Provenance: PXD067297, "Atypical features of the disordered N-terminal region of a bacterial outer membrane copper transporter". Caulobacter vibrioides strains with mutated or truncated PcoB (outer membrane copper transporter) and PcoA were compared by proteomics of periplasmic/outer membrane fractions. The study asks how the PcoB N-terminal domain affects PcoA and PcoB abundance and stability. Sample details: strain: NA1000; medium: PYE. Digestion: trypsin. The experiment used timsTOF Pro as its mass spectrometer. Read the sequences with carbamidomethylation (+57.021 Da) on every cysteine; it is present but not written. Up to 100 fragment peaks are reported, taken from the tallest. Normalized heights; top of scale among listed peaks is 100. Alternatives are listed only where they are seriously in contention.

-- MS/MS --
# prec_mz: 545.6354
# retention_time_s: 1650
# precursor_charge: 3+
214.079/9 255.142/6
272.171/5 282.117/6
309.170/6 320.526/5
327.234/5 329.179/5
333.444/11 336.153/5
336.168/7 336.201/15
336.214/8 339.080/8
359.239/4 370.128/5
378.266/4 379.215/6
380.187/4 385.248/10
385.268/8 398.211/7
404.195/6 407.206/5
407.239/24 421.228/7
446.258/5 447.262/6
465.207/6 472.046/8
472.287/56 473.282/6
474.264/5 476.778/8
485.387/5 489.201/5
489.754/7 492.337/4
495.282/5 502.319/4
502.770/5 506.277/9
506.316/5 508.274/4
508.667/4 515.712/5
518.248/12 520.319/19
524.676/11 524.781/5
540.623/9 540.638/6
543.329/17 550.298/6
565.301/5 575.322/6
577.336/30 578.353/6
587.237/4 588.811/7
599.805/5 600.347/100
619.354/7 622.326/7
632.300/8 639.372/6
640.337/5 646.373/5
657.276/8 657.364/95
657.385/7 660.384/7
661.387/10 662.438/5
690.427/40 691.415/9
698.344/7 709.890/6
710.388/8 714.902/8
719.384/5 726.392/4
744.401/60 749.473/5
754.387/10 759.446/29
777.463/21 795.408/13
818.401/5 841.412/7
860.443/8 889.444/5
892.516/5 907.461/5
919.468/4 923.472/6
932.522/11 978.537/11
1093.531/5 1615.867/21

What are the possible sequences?
VVHAIGLSNSGGASIPR
ID confidence: 99%

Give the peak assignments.
ion	m/z
y2	272.171
y4	472.287
y5	543.329
y6	600.347
y7	657.364
y8	744.401
b3	336.201
b4	407.239
b5	520.319
b6	577.336
b7	690.427
b8	777.463
b9²⁺	446.258
b10	978.537
y2-NH3	255.142
y7-NH3	640.337
y8-H2O	726.392
y9-NH3	841.412
y15-H2O²⁺	709.890
b5-H2O	502.319
b8-H2O	759.446
a7	662.438
internal-GASI	329.179
y15-H2O²⁺ 13C	710.388

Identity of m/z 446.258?
The peak at m/z 446.258 belongs to b9²⁺, i.e. the first 9 residues (VVHAIGLSN), charge 2+.

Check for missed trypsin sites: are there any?
Zero.

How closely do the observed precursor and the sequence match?
Theoretical m/z 545.6373; mass error -3.4 ppm.